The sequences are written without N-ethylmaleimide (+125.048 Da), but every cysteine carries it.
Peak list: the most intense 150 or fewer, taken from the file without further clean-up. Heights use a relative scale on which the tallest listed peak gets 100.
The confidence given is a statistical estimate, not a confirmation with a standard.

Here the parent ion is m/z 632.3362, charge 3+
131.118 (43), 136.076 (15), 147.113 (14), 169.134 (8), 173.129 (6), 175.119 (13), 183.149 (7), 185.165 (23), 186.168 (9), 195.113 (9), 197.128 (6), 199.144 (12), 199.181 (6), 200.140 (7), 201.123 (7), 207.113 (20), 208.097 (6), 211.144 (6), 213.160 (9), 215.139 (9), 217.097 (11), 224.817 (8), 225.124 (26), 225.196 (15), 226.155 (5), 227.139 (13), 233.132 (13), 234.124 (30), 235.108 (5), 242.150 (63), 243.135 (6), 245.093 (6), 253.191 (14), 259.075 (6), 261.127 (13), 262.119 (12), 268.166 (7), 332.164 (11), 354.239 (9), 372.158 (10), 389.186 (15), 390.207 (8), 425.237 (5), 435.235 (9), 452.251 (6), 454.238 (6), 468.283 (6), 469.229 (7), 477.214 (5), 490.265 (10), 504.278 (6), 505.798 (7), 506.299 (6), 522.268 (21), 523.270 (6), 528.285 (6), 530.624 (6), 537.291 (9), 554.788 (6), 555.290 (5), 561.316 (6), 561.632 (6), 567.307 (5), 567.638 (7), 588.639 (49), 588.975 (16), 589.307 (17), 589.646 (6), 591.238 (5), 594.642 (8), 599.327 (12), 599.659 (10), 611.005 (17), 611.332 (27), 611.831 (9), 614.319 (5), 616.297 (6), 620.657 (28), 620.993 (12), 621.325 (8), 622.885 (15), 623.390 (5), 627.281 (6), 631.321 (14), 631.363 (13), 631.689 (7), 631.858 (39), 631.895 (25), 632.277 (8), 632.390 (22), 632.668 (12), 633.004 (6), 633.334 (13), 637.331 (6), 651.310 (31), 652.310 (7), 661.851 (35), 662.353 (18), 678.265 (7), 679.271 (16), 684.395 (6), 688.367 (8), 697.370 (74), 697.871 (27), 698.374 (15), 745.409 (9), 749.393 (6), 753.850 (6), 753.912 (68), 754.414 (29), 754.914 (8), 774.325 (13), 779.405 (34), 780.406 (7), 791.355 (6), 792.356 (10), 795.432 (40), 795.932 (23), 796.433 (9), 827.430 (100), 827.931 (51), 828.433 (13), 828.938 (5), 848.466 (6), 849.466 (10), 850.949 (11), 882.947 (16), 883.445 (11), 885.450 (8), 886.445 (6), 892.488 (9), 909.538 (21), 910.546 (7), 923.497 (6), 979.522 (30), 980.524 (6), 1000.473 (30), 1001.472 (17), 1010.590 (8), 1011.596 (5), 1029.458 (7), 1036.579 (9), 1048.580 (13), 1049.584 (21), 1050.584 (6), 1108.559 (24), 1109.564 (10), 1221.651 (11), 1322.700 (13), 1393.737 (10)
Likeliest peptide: LQM(+15.99)LATIESIKESPYR
Confidence: confident, 99%
Other candidates: none close
Formula: C83H139N21O27S
Theoretical neutral mass: 1893.9870 Da
Error: -0.1 ppm
Share of listed intensity explained: 51%
Taxon: Drosophila melanogaster
Order not fixed by the main ion series: P14-Y15
Fragment assignments: 136.076 -> immonium Y | 173.129 -> int. SI-CO | 175.119 -> y(1) | 197.128 -> int. TI-H2O | 201.123 -> int. SI | 215.139 -> int. TI | 225.124 -> b(2)-NH3 | 233.132 -> int. M(+15.99)L-CO | 242.150 -> b(2) | 243.135 -> int. IE | 261.127 -> int. M(+15.99)L | 332.164 -> int. M(+15.99)LA | 372.158 -> b(3)-NH3 | 389.186 -> b(3) | 390.207 -> y(6)++ | 435.235 -> y(3) | 490.265 -> y(8)++ | 522.268 -> y(4) | 523.270 -> y(4) 13C | 554.788 -> y(9)++ | 555.290 -> y(9)++ 13C | 594.642 -> y(15)+++ | 611.005 -> precursor-CH4SO+++ | 611.332 -> y(10)++ | 611.831 -> y(10)++ 13C | 651.310 -> y(5) | 652.310 -> y(5) 13C | 661.851 -> y(11)++ | 662.353 -> y(11)++ 13C | 688.367 -> y(12)-H2O++ | 697.370 -> y(12)++ | 697.871 -> y(12)++ 13C | 698.374 -> y(12)++ 13C2 | 753.912 -> y(13)++ | 754.414 -> y(13)++ 13C | 754.914 -> y(13)++ 13C2 | 779.405 -> y(6) | 780.406 -> y(6) 13C | 795.432 -> y(14)-CH4SO++ | 795.932 -> y(14)-CH4SO++ 13C | 796.433 -> y(14)-CH4SO++ 13C2 | 827.430 -> y(14)++ | 827.931 -> y(14)++ 13C | 828.433 -> y(14)++ 13C2 | 828.938 -> y(14)++ 13C3 | 882.947 -> y(15)-NH3++ | 883.445 -> y(15)-NH3++ 13C | 892.488 -> y(7) | 979.522 -> y(8) | 980.524 -> y(8) 13C | 1108.559 -> y(9) | 1109.564 -> y(9) 13C | 1221.651 -> y(10) | 1322.700 -> y(11) | 1393.737 -> y(12)

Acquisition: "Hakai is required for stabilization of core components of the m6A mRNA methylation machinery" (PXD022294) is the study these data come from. Biological source: Drosophila melanogaster. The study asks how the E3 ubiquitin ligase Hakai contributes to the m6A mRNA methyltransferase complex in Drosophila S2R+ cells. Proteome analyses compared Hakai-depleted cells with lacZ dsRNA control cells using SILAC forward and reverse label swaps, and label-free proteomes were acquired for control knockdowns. Recorded for this sample: strain: S2R+; material: cells; genotype: control knockdown (lacZ dsRNA). Proteins were cut into peptides with trypsin. The mass spectrometer used was Q Exactive Plus, with HCD as the fragmentation method.